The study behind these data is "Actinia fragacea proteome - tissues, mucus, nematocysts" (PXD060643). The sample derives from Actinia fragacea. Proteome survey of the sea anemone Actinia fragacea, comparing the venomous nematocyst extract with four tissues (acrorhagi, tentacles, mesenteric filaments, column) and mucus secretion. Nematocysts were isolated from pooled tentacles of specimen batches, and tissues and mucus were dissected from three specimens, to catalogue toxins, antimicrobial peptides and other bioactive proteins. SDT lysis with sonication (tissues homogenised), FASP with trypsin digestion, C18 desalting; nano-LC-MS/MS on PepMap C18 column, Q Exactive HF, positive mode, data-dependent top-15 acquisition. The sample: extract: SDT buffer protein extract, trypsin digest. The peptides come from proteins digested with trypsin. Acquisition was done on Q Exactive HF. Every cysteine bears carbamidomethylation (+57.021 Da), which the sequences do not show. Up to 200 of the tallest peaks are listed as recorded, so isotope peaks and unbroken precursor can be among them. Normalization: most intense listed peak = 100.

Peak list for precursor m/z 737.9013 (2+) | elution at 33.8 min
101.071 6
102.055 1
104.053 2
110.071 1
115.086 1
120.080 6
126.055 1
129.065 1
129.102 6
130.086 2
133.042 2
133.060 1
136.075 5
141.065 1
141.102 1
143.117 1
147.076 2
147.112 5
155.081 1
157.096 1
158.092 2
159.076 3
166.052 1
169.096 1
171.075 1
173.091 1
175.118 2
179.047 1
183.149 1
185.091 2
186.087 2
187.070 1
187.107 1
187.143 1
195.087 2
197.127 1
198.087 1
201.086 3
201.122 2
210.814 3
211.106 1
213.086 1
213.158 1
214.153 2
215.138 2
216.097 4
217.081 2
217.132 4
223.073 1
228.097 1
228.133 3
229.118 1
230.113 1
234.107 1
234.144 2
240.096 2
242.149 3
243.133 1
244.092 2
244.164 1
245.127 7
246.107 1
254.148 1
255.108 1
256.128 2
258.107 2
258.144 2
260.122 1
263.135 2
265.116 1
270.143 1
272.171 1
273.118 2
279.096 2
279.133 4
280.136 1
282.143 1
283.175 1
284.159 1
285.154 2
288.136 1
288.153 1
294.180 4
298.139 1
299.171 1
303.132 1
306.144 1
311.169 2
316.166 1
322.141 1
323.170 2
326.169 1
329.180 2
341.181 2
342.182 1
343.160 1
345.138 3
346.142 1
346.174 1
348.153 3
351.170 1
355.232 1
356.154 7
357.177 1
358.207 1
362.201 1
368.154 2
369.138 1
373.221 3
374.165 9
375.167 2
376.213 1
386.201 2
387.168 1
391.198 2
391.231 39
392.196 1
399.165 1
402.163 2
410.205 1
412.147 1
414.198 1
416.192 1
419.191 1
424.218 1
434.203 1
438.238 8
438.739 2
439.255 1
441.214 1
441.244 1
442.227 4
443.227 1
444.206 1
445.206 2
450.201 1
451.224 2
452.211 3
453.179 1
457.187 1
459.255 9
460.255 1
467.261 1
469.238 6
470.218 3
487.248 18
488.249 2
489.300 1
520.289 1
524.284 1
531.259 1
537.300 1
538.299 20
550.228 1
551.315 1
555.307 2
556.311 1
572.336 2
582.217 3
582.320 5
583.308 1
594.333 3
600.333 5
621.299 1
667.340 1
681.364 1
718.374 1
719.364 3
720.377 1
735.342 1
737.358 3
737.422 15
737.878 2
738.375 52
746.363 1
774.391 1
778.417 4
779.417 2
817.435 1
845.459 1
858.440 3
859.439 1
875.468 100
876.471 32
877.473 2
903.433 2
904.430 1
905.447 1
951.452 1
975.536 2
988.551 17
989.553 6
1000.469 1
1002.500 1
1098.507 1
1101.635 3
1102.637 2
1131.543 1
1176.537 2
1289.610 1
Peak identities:
mz,ion
175.118,y1
272.171,y2
594.333,y6
681.364,y7
778.417,y8
875.468,y9
438.238,y9 2+
988.551,y10
1101.635,y11
159.076,b2
246.107,b3
374.165,b4
487.248,b5
600.333,b6
158.092,y1-NH3
858.440,y9-NH3
141.065,b2-H2O
228.097,b3-H2O
356.154,b4-H2O
469.238,b5-H2O
470.218,b5-NH3
582.320,b6-H2O
583.308,b6-NH3
459.255,a5
572.336,a6
141.102,int PA-CO
155.081,int PG
157.096,int PS-CO
169.096,int PA
185.091,int PS
198.087,int SQ-H2O
214.153,int QI-CO
216.097,int SQ
242.149,int QI
255.108,int GSQ-H2O
273.118,int GSQ
282.143,int PPS
311.169,int SQI-H2O
323.170,int PGPA
329.180,int SQI
355.232,int QII
386.201,int GSQI
101.071,immonium Q
375.167,b4 M+1
438.739,y9 2+ M+1
460.255,a5 M+1
488.249,b5 M+1
779.417,y8 M+1
859.439,y9-NH3 M+1
876.471,y9 M+1
877.473,y9 M+2
989.553,y10 M+1
1102.637,y11 M+1
Possible identities:
1. TGSQIIPPSPGPAPR: 0.99
Mods: none
Elemental formula: C65H107N19O20
Theoretical neutral mass: 1473.7940 Da
Share of listed intensity explained: 46%
Bond coverage: 10 of 14
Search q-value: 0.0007
Precursor neutral mass: 1473.788 Da